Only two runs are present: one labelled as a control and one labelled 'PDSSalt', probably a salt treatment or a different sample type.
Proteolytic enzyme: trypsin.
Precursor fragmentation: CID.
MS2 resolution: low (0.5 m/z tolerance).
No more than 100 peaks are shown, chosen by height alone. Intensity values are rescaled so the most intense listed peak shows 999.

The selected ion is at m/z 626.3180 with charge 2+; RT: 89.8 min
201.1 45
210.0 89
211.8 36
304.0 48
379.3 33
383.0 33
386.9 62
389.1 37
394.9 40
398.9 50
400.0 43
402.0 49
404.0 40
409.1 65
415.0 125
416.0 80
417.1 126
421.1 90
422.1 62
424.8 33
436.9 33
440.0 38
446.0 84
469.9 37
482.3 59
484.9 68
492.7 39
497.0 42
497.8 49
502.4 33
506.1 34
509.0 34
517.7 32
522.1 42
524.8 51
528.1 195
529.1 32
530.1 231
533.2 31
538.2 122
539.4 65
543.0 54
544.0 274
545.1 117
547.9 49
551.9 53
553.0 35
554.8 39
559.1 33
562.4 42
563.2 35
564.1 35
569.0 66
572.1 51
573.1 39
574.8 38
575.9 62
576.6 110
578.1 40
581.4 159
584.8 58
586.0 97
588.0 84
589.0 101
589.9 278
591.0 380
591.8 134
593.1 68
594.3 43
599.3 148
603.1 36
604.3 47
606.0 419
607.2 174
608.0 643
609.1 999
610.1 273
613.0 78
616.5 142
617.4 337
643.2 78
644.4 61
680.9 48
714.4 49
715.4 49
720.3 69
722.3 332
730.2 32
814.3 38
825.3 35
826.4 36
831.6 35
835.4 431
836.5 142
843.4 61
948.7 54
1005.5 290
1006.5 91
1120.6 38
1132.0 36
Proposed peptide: N[Deamidated]MGLLLAEFDK (confident)
Elemental formula: C56H90N12O18S
Calculated mass: 1250.6217 Da
Matched intensity: 36%
Backbone bonds with an ion: 7 of 10
Order not shown by the fragments: N1-M2, F9-K11
Ions assigned:
- b3, 304.0
- a4, 389.1
- y3, 409.1
- b4, 417.1
- b5, 530.1
- y4, 538.2
- y5, 609.1
- y5 iso1, 610.1
- parent-H2O(2+), 617.4
- b6, 643.2
- b7, 714.4
- y6, 722.3
- b8-H2O, 825.3
- b8-NH3, 826.4
- y7, 835.4
- y7 iso1, 836.5
- b8, 843.4
- y9, 1005.5
- y9 iso1, 1006.5